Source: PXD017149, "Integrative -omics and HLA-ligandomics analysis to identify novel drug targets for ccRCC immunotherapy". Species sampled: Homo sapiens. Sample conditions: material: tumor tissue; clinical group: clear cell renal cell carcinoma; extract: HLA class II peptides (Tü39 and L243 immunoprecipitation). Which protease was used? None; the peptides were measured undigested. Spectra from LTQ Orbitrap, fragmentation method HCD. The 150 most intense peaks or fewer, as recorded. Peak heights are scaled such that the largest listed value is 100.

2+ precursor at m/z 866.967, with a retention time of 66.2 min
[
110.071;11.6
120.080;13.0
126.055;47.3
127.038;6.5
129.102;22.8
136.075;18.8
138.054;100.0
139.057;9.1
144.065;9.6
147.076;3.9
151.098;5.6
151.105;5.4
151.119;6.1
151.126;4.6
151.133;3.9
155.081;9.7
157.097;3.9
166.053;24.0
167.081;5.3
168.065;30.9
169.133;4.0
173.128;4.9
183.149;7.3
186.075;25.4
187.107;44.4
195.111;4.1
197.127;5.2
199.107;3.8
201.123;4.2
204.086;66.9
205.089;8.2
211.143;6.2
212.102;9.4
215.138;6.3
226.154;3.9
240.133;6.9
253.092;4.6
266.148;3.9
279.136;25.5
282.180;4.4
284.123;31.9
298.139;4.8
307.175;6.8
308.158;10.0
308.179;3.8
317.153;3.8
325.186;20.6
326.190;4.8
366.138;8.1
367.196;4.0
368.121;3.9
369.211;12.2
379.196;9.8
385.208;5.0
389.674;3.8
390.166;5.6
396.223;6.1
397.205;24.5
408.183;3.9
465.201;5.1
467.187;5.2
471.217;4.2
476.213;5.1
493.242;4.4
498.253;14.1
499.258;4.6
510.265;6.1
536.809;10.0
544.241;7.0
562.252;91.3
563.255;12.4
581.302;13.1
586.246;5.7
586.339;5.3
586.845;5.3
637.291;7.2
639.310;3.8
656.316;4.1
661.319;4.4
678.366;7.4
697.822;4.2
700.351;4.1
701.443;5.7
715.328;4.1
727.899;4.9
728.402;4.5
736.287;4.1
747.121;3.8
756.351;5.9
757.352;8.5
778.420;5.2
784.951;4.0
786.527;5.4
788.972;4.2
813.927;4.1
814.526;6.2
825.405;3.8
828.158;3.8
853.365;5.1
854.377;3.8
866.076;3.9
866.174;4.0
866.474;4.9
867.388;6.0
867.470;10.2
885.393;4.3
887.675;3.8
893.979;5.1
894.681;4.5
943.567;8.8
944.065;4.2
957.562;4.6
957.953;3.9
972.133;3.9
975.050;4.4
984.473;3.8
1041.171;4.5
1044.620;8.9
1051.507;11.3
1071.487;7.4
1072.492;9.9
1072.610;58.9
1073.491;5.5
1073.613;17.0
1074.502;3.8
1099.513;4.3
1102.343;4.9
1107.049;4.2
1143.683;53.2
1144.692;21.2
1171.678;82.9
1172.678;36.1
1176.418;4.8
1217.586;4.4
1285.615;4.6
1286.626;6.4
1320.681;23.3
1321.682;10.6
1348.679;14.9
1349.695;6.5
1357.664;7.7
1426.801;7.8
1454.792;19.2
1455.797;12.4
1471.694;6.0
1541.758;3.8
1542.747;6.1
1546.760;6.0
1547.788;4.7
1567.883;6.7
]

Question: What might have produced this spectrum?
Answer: KIGRFVIEEVPGELM[Oxidation] (high, 99%)

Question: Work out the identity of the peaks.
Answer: 166.053 [y1] | 279.136 [y2] | 465.201 [y4] | 562.252 [y5] | 661.319 [y6] | 701.443 [b6] | 814.526 [b7] | 943.567 [b8] | 1072.610 [b9] | 536.809 [b9^2] | 1171.678 [b10] | 586.339 [b10^2] | 1454.792 [b13] | 727.899 [b13^2] | 1567.883 [b14] | 215.138 [y2-CH4SO] | 390.166 [y3-H2O] | 498.253 [y5-CH4SO] | 544.241 [y5-H2O] | 282.180 [b3-NH3] | 786.527 [a7] | 1044.620 [a9] | 1143.683 [a10] | 1426.801 [a13] | 284.123 [int PGE] | 397.205 [int PGEL] | 120.080 [immonium F] | 499.258 [y5-CH4SO M+1] | 563.255 [y5 M+1] | 586.845 [b10^2 M+1] | 728.402 [b13^2 M+1] | 1073.613 [b9 M+1] | 1144.692 [a10 M+1] | 1172.678 [b10 M+1] | 1455.797 [b13 M+1]

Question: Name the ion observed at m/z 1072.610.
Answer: It is b9 at m/z 1072.610: the first 9 residues (KIGRFVIEE), charge 1+.